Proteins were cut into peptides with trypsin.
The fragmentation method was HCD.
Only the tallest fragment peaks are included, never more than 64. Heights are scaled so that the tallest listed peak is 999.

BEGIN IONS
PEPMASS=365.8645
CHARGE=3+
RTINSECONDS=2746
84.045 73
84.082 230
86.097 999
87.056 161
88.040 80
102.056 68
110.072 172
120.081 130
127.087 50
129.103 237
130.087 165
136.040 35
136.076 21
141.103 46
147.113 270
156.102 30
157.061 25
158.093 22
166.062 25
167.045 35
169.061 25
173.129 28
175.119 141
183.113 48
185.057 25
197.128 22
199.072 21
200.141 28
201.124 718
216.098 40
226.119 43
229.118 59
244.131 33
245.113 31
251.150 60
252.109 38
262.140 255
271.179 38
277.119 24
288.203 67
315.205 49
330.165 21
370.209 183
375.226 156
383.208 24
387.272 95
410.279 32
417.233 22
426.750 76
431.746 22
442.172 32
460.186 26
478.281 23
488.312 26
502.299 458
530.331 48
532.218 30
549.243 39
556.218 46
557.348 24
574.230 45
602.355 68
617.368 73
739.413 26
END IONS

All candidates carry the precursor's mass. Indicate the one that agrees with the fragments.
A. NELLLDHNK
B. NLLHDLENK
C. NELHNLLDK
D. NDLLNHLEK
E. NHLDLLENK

Which one? C, NELHNLLDK.

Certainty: 99%
Explained peaks:
mz,ion
84.05,immonium E-H2O
84.08,immonium K-NH3
86.10,immonium L/I
87.06,a1
88.04,immonium D
102.06,immonium E
110.07,immonium H
129.10,y1-H2O
130.09,y1-NH3
147.11,y1
201.12,int LD-CO
216.10,a2
229.12,int LD
244.13,y2-H2O
245.11,y2-NH3
251.15,int LH
252.11,int HN
262.14,y2
370.21,y6²⁺
375.23,y3
426.75,y7²⁺
478.28,int LHNL
488.31,y4
602.36,y5
739.41,y6